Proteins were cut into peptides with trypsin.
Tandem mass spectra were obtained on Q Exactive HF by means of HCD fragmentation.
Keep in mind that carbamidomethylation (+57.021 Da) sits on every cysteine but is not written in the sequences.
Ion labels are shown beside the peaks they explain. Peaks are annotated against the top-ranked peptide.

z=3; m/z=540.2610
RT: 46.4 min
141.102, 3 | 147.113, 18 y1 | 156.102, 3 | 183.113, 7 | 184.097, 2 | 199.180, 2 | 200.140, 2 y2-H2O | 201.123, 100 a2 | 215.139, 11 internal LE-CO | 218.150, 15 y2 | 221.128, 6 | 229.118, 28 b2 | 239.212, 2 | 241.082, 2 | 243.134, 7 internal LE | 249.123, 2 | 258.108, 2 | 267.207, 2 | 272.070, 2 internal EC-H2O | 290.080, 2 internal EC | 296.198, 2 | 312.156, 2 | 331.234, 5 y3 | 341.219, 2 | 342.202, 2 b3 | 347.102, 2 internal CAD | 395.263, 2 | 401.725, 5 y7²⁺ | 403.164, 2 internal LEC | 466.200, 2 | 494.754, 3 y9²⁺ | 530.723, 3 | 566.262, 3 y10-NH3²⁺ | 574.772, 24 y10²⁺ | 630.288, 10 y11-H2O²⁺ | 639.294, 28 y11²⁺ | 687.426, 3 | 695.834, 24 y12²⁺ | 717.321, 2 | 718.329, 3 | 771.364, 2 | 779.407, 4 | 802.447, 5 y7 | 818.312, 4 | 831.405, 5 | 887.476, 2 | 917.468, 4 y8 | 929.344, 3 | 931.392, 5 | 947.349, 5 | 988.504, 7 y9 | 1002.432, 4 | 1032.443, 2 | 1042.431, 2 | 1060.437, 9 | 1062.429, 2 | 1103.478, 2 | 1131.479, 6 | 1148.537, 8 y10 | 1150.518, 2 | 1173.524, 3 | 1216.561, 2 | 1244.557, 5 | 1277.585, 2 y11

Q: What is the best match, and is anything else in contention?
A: DLLECADDRAELAK
P(correct): 0.99
Other candidates: none

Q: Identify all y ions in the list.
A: y1, y2, y3, y7, y8, y9, y10, y11 and y12.

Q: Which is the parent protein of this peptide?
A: Albumin (Alb, P07724), residues 273 to 286.